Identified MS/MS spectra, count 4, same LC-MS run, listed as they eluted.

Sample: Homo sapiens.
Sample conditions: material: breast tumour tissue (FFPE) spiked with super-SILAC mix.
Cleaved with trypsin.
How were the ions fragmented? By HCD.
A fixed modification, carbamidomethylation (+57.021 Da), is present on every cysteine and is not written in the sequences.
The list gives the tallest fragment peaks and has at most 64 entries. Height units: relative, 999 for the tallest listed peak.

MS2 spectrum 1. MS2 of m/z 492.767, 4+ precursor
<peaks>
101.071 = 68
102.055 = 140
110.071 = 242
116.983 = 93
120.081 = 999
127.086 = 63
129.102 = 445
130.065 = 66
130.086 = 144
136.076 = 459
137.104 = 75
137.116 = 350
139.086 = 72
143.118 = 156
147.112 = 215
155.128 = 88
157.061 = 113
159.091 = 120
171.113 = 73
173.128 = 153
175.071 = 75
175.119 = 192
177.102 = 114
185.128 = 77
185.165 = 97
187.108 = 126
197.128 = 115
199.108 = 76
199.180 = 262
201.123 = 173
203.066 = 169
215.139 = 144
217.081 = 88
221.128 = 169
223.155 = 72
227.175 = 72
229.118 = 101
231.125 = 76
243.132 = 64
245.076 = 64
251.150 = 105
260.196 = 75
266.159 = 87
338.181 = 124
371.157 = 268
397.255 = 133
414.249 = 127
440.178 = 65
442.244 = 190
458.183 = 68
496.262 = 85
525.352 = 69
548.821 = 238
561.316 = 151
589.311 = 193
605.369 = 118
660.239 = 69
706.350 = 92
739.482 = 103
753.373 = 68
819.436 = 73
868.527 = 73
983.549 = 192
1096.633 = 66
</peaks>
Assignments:
147.11  y_1
260.20  y_2
397.26  y_3
525.35  y_4
739.48  y_6
868.53  y_7
983.55  y_8
1096.63  y_9
548.82  y_9²⁺
605.37  y_10²⁺
442.24  y_16⁴⁺
203.07  b_2
129.10  y_1-H2O
130.09  y_1-NH3
175.07  a_2
371.16  internal-PTGD
102.06  immonium E
110.07  immonium H
Peptide: SDSPTGDVLLDETLKHIK
Match confidence: firm
Lower-ranked matches: none

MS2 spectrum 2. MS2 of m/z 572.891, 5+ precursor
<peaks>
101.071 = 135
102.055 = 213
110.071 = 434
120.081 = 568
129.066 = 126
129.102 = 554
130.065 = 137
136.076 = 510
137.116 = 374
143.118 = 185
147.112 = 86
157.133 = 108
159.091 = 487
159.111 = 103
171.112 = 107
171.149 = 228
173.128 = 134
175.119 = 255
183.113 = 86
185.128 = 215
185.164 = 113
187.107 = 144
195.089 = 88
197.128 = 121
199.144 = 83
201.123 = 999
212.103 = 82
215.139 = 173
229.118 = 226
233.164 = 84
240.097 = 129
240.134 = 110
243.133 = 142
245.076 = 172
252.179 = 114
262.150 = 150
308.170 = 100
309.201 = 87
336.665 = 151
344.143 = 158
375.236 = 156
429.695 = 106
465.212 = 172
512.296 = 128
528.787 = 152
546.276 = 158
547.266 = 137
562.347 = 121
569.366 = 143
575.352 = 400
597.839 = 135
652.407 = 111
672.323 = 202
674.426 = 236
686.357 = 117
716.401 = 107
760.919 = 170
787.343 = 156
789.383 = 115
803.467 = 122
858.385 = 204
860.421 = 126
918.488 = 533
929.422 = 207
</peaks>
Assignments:
175.12  y_1
262.15  y_2
375.24  y_3
512.30  y_4
672.32  y_5
336.67  y_5²⁺
787.34  y_6
858.39  y_7
429.70  y_7²⁺
929.42  y_8
465.21  y_8²⁺
240.10  b_2-NH3
546.28  b_5-H2O
547.27  b_5-NH3
789.38  b_7-NH3
860.42  b_8-NH3
101.07  a_1
308.17  internal-LGH
102.06  immonium E
110.07  immonium H
159.09  immonium W
Peptide: QQLGHIEAWAEKQGLELAADCHLSR
Match confidence: good
Lower-ranked matches: none

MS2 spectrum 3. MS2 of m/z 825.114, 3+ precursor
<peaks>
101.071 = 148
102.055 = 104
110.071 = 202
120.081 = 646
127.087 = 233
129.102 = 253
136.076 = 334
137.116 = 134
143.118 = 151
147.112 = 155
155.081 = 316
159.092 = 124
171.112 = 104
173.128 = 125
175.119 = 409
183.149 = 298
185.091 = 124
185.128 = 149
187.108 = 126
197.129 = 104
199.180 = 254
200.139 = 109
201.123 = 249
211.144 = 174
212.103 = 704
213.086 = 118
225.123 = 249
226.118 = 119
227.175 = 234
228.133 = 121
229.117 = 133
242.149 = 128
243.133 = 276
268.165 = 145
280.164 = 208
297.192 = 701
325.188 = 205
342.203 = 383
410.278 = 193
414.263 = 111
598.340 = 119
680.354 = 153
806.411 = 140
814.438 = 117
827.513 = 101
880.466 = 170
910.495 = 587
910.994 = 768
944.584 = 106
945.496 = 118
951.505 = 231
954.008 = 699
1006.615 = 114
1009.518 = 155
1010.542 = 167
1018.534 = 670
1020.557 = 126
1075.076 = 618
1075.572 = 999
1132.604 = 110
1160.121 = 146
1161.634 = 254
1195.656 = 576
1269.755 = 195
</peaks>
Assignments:
175.12  y_1
827.51  y_7
414.26  y_7²⁺
910.50  y_16²⁺
954.01  y_17²⁺
1018.53  y_18²⁺
1075.08  y_19²⁺
1160.12  y_21²⁺
155.08  b_2
212.10  b_3
325.19  b_4
951.51  b_10
945.50  y_17-NH3²⁺
1009.52  y_18-H2O²⁺
127.09  a_2
297.19  a_4
268.17  internal-PGL
102.06  immonium E
120.08  immonium F
910.99  y_16²⁺ isotope
1075.57  y_19²⁺ isotope
Peptide: GPGLLESPSIFNFTADRLINGVR
Match confidence: good
Lower-ranked matches: none

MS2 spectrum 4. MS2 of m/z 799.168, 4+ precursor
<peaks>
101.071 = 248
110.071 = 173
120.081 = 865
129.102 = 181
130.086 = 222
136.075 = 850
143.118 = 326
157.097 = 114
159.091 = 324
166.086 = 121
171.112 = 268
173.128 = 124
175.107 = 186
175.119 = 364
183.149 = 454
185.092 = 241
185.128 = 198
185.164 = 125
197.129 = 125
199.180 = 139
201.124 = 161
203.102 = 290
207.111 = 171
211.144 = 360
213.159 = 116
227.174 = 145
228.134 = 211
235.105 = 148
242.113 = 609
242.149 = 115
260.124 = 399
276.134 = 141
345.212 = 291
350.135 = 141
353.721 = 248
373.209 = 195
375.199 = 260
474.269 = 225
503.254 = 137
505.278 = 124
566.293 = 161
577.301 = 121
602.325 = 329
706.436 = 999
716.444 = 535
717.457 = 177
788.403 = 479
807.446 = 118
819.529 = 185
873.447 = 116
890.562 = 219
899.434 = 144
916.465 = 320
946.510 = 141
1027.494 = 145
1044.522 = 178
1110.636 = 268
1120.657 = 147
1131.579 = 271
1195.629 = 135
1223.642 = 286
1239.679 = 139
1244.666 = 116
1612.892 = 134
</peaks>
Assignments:
175.12  y_1
375.20  y_3
474.27  y_4
602.33  y_5
788.40  y_6
916.47  y_7
1044.52  y_8
1223.64  b_12
899.43  y_7-NH3
1027.49  y_8-NH3
101.07  immonium Q
120.08  immonium F
159.09  immonium W
Peptide: SGGGPLEDLQRLPGPLGTVASFQQWQVAER
Match confidence: good
Lower-ranked matches: none